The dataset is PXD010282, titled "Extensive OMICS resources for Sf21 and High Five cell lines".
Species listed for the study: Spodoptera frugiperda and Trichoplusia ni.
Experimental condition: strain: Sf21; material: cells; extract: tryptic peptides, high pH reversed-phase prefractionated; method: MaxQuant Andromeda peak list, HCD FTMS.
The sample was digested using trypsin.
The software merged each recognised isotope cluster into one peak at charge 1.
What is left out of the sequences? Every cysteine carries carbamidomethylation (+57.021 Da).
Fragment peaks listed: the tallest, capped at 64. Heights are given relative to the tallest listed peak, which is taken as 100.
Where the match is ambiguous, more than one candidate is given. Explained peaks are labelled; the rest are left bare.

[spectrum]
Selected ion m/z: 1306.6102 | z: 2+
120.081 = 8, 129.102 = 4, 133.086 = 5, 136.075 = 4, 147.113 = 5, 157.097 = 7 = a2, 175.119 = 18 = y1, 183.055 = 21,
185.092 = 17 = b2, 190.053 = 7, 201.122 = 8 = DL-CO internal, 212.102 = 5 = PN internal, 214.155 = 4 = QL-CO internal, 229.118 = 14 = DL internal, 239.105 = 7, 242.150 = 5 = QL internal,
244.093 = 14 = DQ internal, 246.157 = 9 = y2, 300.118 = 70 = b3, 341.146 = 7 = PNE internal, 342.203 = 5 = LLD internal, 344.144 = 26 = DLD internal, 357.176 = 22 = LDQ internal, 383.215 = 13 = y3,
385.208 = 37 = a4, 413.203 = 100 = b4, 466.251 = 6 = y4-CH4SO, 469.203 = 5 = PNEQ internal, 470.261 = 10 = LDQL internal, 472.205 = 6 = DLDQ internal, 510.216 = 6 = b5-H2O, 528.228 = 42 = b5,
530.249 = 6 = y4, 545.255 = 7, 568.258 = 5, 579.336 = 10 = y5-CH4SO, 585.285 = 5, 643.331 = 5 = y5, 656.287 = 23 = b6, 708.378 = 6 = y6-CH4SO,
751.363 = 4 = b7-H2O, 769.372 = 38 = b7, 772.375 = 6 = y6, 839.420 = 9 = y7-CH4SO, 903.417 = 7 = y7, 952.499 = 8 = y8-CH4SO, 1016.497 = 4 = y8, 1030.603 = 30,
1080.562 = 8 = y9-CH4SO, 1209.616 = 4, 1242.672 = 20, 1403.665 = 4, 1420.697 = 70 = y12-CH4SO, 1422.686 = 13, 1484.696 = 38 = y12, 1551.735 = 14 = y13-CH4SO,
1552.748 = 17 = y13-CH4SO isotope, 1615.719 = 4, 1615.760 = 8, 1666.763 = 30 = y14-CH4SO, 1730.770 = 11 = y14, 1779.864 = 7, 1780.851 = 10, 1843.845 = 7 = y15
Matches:
1. (fo)-GVDLDQLLDMPNEQLMELM(ox)HAR - very likely, 90%
Elemental formula: C109H178N30O38S3; Monoisotopic mass: 2611.2080 Da; Precursor error: -0.8 ppm; Backbone bonds with an ion: 16 of 21; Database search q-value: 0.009; Taxon: Spodoptera frugiperda